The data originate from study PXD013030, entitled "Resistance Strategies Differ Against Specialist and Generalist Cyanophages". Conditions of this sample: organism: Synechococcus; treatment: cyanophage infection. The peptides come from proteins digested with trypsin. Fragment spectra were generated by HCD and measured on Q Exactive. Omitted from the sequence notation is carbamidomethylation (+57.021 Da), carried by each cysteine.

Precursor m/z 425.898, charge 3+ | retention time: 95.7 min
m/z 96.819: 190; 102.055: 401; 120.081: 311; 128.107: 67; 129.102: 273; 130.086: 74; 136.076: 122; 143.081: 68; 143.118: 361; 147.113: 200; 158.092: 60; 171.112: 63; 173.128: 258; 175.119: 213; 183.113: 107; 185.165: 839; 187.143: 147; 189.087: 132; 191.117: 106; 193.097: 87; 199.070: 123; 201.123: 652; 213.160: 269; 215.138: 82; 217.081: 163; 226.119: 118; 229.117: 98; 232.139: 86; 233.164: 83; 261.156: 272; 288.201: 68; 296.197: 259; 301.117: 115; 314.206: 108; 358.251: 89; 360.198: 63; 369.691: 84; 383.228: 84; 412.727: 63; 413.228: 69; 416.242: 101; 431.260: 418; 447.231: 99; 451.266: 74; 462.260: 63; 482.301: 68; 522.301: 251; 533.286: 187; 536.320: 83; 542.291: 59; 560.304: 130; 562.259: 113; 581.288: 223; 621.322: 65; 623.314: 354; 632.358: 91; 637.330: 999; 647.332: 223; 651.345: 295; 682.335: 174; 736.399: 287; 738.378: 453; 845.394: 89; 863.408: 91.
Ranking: {"VTLVSESEGLNK": "99%"}
PTMs: none | Formula: C54H94N14O21 | Calculated mass: 1274.6718 Da | Share of listed intensity explained: 31%
Fragment matches:
m/z 96.819: 190 <?>; 102.055: 401 <E immonium>; 120.081: 311 <?>; 128.107: 67 <?>; 129.102: 273 <y1-18>; 130.086: 74 <y1-17>; 136.076: 122 <?>; 143.081: 68 <?>; 143.118: 361 <?>; 147.113: 200 <y1>; 158.092: 60 <?>; 171.112: 63 <?>; 173.128: 258 <a2>; 175.119: 213 <?>; 183.113: 107 <b2-18>; 185.165: 839 <?>; 187.143: 147 <?>; 189.087: 132 <?>; 191.117: 106 <?>; 193.097: 87 <?>; 199.070: 123 <?>; 201.123: 652 <b2>; 213.160: 269 <?>; 215.138: 82 <?>; 217.081: 163 <?>; 226.119: 118 <?>; 229.117: 98 <?>; 232.139: 86 <?>; 233.164: 83 <?>; 261.156: 272 <y2>; 288.201: 68 <?>; 296.197: 259 <b3-18>; 301.117: 115 <?>; 314.206: 108 <b3>; 358.251: 89 <?>; 360.198: 63 <?>; 369.691: 84 <?>; 383.228: 84 <?>; 412.727: 63 <?>; 413.228: 69 <?>; 416.242: 101 <?>; 431.260: 418 <y4>; 447.231: 99 <?>; 451.266: 74 <?>; 462.260: 63 <?>; 482.301: 68 <b5-18>; 522.301: 251 <?>; 533.286: 187 <?>; 536.320: 83 <?>; 542.291: 59 <y5-18>; 560.304: 130 <y5>; 562.259: 113 <?>; 581.288: 223 <?>; 621.322: 65 <?>; 623.314: 354 <?>; 632.358: 91 <?>; 637.330: 999 <?>; 647.332: 223 <y6>; 651.345: 295 <?>; 682.335: 174 <?>; 736.399: 287 <?>; 738.378: 453 <?>; 845.394: 89 <y8-18>; 863.408: 91 <y8>.